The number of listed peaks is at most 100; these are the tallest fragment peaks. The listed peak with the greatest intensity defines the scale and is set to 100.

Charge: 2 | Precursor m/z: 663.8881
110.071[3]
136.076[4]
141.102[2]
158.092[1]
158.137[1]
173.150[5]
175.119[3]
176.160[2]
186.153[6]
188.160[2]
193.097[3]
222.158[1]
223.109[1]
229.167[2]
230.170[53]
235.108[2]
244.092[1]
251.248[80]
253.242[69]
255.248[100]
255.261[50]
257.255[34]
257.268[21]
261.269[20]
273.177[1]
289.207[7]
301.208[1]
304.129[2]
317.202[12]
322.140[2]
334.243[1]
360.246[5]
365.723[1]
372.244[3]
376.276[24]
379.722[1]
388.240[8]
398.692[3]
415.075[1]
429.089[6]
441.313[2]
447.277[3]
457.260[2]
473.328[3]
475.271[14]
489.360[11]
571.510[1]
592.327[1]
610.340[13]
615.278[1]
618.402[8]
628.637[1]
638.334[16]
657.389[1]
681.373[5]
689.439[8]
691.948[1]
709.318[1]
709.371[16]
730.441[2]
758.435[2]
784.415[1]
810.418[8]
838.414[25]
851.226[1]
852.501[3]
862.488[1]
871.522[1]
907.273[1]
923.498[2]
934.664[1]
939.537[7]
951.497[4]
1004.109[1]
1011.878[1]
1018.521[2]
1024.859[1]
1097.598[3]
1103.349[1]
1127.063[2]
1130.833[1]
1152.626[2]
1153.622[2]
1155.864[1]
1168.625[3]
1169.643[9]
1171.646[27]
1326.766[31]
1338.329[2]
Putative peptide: (+229.16)-SASYAEIK(+229.16), firm
Modified residues: a TMT 6/10/11-plex tag on the N-terminus and a TMT 6/10/11-plex tag on K8; Precursor error: +1.5 ppm; Cleavages seen: 7 of 7
Fragment assignments:
mz,ion
376.276,y1
489.360,y2
618.402,y3
689.439,y4
852.501,y5
939.537,y6
317.202,b1
388.240,b2
475.271,b3
638.334,b4
709.371,b5
838.414,b6
951.497,b7
457.260,b3-H2O
289.207,a1
360.246,a2
447.277,a3
610.340,a4
681.373,a5
810.418,a6
923.498,a7
1326.766,precursor
304.129,internal ASY-H2O
322.140,internal ASY
136.076,Y immonium
230.170,intact tag

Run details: The origin of the sample is Cyprinodon variegatus. Sample details: run type: fraction series; material: liver; sex: male; TMT mix: 5 ethinyl estradiol 100 ng/L pools and 5 solvent control (DMSO) pools; time: 7 days exposure. The protease here was trypsin. Measured on LTQ Orbitrap Elite.